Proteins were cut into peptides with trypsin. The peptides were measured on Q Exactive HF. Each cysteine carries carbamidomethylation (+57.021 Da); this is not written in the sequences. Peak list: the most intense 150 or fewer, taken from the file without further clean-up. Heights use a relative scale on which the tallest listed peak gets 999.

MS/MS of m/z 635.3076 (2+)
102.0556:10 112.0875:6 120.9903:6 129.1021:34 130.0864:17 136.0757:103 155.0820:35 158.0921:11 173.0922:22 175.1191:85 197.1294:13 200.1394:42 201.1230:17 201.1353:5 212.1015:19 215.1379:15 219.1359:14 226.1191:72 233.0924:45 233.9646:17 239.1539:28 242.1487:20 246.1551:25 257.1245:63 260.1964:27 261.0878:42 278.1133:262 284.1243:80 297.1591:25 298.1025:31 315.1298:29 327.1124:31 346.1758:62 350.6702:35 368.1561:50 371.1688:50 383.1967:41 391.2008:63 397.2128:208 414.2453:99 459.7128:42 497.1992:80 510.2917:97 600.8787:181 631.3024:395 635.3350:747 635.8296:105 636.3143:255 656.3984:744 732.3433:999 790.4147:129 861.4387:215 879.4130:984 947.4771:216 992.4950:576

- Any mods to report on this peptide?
  None to report.

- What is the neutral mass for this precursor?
  Subtract 1.00728 from the m/z and multiply the result by 2: 1268.601 Da.

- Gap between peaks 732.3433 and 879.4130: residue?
  The difference is 147.0697, which corresponds to phenylalanine (F), residue mass 147.0684.

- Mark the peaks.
  175.1191 is y1; 246.1551 is y2; 414.2453 is y4; 631.3024 is y6; 732.3433 is y7; 879.4130 is y8; 992.4950 is y9; 278.1133 is b2; 391.2008 is b3; 158.0921 is y1-NH3; 397.2128 is y4-NH3; 261.0878 is b2-NH3; 112.0875 is imm R-NH3; 136.0757 is imm Y

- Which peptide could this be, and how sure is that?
  YNLFTGCPAAR, firm, 99%

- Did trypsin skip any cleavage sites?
  It has none.

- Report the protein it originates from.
  T-complex protein 1 subunit eta (CHLRE_01g026550v5, A0A2K3E6E9), residues 363 to 373.